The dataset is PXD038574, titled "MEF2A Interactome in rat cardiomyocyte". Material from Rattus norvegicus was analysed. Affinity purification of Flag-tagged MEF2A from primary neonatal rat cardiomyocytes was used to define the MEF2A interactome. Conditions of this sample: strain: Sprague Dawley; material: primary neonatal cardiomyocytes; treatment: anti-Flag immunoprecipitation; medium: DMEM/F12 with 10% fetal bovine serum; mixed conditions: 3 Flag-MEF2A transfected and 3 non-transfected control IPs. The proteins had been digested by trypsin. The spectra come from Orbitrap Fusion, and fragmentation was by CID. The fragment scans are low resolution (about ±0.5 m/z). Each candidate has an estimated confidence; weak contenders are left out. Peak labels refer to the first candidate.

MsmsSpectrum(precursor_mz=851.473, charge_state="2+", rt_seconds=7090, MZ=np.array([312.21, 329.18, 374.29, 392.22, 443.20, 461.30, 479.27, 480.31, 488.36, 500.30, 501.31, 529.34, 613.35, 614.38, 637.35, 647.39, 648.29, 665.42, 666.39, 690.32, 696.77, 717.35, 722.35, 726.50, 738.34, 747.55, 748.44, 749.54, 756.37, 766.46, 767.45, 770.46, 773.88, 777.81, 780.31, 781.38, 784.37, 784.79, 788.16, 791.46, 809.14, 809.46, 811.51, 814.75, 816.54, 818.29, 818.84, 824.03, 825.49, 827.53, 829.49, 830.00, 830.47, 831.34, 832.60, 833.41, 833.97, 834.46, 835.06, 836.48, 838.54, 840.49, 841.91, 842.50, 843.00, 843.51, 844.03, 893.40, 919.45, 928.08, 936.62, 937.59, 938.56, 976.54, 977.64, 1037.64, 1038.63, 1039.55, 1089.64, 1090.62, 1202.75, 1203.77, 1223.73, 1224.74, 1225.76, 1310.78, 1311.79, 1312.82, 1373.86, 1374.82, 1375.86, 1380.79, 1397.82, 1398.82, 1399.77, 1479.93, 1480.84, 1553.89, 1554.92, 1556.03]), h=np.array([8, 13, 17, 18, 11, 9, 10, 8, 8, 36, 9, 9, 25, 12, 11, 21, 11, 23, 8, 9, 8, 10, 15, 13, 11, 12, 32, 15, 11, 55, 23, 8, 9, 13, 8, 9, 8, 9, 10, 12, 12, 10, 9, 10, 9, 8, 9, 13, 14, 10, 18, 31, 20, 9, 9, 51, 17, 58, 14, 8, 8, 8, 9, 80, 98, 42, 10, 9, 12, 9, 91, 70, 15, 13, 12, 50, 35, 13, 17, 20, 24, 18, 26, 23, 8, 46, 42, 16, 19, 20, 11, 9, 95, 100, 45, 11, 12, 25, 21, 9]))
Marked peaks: y3 = 329.18, y4 = 443.20, y5 = 500.30, y6 = 613.35, y7 = 726.50, y9 = 936.62, y10 = 1037.64, y11 = 1223.73, y12 = 1310.78, b1 = 392.22, b2 = 479.27, b3 = 665.42, b4 = 766.46, b6 = 976.54, b7 = 1089.64, b8 = 1202.75, b10 = 1373.86, y3-NH3 = 312.21, b2-H2O = 461.30, b3-H2O = 647.39, b4-H2O = 748.44, a3 = 637.35, p-H2O++ = 842.50, y5 M+1 = 501.31, y6 M+1 = 614.38, b3-H2O M+1 = 648.29, b3 M+1 = 666.39, b4-H2O M+1 = 749.54, b4 M+1 = 767.45, y9 M+1 = 937.59, y10 M+1 = 1038.63, b8 M+1 = 1203.77, y11 M+1 = 1224.74, y12 M+1 = 1311.79, b10 M+1 = 1374.82
Possible peptides: {"(+304.21)-SSWTPLLLGNPGR": "99%"}
Modifications: an iTRAQ 8-plex tag on the N-terminus; Formula: C70[13C]7H124N21[15N]O21; Calculated mass: 1700.9517 Da; Explained intensity: 44%; Backbone bonds with an ion: 9 of 12